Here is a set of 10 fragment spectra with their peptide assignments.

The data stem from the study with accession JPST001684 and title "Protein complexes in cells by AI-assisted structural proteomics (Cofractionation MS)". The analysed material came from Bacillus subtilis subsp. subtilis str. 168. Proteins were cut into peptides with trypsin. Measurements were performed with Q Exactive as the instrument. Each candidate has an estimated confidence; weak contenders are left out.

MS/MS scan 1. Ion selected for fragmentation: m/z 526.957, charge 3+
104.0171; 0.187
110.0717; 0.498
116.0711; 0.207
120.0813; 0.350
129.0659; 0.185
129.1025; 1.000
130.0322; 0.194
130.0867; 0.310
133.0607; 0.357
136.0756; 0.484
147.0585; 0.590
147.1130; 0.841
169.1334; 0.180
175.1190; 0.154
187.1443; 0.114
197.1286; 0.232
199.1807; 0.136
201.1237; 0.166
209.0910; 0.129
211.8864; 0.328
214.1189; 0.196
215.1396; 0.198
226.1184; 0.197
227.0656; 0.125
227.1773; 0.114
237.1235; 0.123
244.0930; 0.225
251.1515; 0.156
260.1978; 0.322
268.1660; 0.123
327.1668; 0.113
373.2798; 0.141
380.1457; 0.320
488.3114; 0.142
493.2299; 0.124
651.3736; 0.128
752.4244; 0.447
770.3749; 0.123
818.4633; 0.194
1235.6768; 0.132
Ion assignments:
147.1130: y1 +K
260.1978: y2 +I
373.2798: y3 +L
187.1443: y3 2+
488.3114: y4 +D
651.3736: y5 +Y
752.4244: y6 +T
1235.6768: y10
129.1025: y1-H2O
130.0867: y1-NH3
327.1668: b3-NH3
380.1457: int(TYD)
493.2299: int(LTYD)
136.0756: imm. Y
First choice: TNKPVC[+71.0371]LTYDLIK (90%)
Observed mass: 1577.849 Da

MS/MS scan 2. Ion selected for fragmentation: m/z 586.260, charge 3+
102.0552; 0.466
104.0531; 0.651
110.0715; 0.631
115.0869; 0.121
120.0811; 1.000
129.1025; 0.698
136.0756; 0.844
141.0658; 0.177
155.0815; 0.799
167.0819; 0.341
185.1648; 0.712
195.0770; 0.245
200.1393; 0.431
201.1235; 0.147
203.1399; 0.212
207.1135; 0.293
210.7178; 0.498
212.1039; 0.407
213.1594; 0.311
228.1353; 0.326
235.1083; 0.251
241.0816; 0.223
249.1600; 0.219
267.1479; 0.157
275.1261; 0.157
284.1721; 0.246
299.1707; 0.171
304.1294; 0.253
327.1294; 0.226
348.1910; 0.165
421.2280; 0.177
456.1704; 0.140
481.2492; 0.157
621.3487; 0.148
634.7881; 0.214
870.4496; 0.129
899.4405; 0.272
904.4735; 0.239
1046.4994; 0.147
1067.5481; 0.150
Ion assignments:
284.1721: y2 +HK
421.2280: y3 +H
621.3487: y5 +SI
899.4405: y7 +DY
1046.4994: y8 +F
129.1025: y1-H2O
267.1479: y2-NH3
241.0816: b2-H2O
102.0552: a1
104.0531: imm. M
110.0715: imm. H
120.0811: imm. F
136.0756: imm. Y
First choice: EEMSSFFDYSIHHK (90%)
Theoretical neutral mass: 1755.7563 Da; Explained intensity: 43%; Observed mass: 1755.758 Da; Residues whose order the peaks leave open: E1-F6, D8-Y9, S10-I11, H13-K14

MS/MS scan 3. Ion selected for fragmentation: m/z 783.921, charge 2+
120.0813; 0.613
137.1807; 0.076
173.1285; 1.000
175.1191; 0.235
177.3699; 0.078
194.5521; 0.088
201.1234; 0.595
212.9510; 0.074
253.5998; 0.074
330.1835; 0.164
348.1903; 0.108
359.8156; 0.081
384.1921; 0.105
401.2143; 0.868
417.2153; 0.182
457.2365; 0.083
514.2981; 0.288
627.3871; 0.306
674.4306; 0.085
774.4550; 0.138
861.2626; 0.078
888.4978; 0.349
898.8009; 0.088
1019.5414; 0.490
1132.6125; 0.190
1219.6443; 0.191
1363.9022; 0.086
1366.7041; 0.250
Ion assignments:
175.1191: y1 +R
401.2143: y3 +PE
514.2981: y4 +L
627.3871: y5 +L
774.4550: y6 +F
888.4978: y7 +N
1019.5414: y8 +M
1132.6125: y9 +I
1219.6443: y10 +S
1366.7041: y11 +F
201.1234: b2 +SI
348.1903: b3 +F
384.1921: y3-NH3
330.1835: b3-H2O
417.2153: b4-H2O
173.1285: a2
120.0813: imm. F
First choice: SIFSIMNFLLPER (99%)
Theoretical neutral mass: 1565.8276 Da; Explained intensity: 87%; Observed mass: 1565.827 Da; Residues whose order the peaks leave open: S1-I2, P11-E12

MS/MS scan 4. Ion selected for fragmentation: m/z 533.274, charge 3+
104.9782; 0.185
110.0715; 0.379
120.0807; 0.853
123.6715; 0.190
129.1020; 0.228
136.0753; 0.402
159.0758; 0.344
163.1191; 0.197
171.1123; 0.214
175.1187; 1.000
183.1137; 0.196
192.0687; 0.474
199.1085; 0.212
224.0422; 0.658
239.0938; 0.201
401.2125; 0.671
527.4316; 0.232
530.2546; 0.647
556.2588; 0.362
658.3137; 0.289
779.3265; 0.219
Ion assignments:
175.1187: y1 +R
401.2125: y3 +PE
530.2546: y4 +E
658.3137: y5 +Q
159.0758: b2 +TG
171.1123: int(GL)
199.1085: int(PT)
556.2588: int(PTELD)
First choice: TGLPTELDLQEPER (90%)
Theoretical neutral mass: 1596.7995 Da; Explained intensity: 46%; Observed mass: 1596.800 Da; Residues whose order the peaks leave open: T1-G2, L3-L9, P12-E13

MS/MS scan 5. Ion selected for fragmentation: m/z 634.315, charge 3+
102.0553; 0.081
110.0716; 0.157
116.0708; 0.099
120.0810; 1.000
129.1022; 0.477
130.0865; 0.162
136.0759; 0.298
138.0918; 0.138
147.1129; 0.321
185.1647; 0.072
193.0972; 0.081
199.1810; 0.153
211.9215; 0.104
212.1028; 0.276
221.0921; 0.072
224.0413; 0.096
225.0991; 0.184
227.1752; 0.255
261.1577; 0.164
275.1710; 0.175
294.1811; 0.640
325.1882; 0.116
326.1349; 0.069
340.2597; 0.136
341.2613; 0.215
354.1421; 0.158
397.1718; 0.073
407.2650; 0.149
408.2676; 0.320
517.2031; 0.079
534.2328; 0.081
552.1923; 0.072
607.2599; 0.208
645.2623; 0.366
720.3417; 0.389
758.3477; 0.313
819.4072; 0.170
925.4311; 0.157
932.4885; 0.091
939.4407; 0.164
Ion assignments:
147.1129: y1 +K
607.2599: y5
720.3417: y6 +L
819.4072: y7 +V
932.4885: y8 +L
225.0991: b2 +SH
354.1421: b3 +E
517.2031: b4 +Y
645.2623: b5 +Q
758.3477: b6 +I
129.1022: y1-H2O
130.0865: y1-NH3
325.1882: int(IPN)
102.0553: imm. E
110.0716: imm. H
136.0759: imm. Y
First choice: SHEYQIPNLVLDETDK (99%)
Theoretical neutral mass: 1899.9214 Da; Explained intensity: 43%; Observed mass: 1899.923 Da; Residues whose order the peaks leave open: S1-H2, P7-N8, D12-D15

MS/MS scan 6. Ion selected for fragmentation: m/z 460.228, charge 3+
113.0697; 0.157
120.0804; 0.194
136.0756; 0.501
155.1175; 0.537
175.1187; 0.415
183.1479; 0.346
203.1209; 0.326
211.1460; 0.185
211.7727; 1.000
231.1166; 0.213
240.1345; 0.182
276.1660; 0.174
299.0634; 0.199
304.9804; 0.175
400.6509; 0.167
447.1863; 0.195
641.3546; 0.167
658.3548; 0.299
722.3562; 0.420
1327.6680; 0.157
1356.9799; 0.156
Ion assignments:
175.1187: y1 +R
276.1660: y2 +T
722.3562: y6
231.1166: b2 +VM
447.1863: b4 +TD
658.3548: y6-CH4SO
203.1209: a2
First choice: VMTDPIADM(ox)LTR (90%)
Theoretical neutral mass: 1377.6632 Da; Explained intensity: 33%; Observed mass: 1377.662 Da; Residues whose order the peaks leave open: V1-M2, T3-D4, P5-I6, A7-L10

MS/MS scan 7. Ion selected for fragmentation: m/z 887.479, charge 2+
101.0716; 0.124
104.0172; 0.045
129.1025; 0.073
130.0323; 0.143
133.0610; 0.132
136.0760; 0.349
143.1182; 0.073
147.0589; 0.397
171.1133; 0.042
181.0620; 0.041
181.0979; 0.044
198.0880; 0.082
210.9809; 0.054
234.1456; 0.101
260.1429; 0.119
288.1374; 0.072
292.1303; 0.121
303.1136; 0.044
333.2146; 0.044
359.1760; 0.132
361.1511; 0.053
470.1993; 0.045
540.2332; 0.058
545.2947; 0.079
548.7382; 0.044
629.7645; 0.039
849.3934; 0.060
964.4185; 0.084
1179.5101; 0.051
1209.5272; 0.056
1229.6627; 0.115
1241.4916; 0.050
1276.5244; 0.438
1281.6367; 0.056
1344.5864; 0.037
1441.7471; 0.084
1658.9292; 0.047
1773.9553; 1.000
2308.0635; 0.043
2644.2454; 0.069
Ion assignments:
234.1456: y2 +SK
333.2146: y3 +V
545.2947: y5 +PD
1658.9292: y15
1229.6627: b11
1441.7471: b13 +PD
129.1025: y1-H2O
1773.9553: parent
101.0716: imm. Q
First choice: DRTGIVQVVFNPDVSK (90%)
Theoretical neutral mass: 1772.9421 Da; Explained intensity: 35%; Observed mass: 1772.943 Da; Residues whose order the peaks leave open: R2-N11, P12-D13, S15-K16

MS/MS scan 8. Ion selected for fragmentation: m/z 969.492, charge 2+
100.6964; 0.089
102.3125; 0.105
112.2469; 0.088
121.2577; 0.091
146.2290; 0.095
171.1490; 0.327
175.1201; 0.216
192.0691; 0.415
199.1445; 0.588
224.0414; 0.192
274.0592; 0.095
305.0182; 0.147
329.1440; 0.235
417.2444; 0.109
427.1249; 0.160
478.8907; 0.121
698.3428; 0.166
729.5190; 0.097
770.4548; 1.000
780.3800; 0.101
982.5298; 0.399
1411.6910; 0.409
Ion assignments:
175.1201: y1 +R
417.2444: y3 +IE
770.4548: y6 +PQK
982.5298: y8 +PD
1411.6910: y12
199.1445: b2 +VV
171.1490: a2
329.1440: int(VDN)
First choice: VVVDNPSNMPDPQKIER (90%)
Theoretical neutral mass: 1936.9677 Da; Explained intensity: 63%; Observed mass: 1936.969 Da; Residues whose order the peaks leave open: V3-N5, P6-M9, P10-D11, P12-K14, I15-E16

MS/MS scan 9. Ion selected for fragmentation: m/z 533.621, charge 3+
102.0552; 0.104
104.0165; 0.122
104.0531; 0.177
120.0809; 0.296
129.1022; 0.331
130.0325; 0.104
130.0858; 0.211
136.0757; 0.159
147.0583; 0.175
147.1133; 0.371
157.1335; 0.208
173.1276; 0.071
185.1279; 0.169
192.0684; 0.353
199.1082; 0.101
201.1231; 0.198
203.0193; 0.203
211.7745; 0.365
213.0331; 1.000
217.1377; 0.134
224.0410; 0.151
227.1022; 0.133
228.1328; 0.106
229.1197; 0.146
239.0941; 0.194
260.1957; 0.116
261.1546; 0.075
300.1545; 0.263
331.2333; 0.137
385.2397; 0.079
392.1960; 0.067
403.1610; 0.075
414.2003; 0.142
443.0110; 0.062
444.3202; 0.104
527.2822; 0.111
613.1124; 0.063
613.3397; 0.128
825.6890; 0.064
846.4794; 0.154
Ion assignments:
147.1133: y1 +K
260.1957: y2 +L
331.2333: y3 +A
444.3202: y4 +I
846.4794: y7 +C[+71.0371]EV
185.1279: b2 +IA
300.1545: b3 +D
527.2822: b5 +IN
129.1022: y1-H2O
130.0858: y1-NH3
157.1335: a2
403.1610: int(C[+71.0371]EV)
414.2003: int(ADIN)
102.0552: imm. E
First choice: IADINPEC[+71.0371]EVIALK (90%)
Observed mass: 1597.841 Da

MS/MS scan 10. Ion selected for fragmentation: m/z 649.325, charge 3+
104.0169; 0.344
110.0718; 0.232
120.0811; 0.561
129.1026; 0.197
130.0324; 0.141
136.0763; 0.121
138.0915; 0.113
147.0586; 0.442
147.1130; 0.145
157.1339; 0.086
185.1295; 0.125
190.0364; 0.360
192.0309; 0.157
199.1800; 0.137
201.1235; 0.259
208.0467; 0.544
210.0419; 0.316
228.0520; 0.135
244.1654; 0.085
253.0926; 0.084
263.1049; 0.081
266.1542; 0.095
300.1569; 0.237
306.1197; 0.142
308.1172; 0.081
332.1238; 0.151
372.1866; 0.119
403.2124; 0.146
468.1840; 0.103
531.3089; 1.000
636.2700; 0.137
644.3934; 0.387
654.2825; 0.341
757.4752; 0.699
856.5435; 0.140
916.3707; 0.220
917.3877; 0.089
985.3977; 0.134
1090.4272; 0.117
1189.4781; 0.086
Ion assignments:
147.1130: y1 +K
531.3089: y4 +PMR
266.1542: y4 2+
644.3934: y5 +I
757.4752: y6 +L
856.5435: y7 +V
253.0926: b2 +HD
468.1840: b5 +SGA
654.2825: b7 +SV
916.3707: b9 +FD
1090.4272: b10 +C[+71.0371]
1189.4781: b11 +V
129.1026: y1-H2O
636.2700: b7-H2O
263.1049: int(FD)
110.0718: imm. H
120.0811: imm. F
First choice: HDSGASVFDC[+71.0371]VLIPMRK (90%)
Observed mass: 1944.953 Da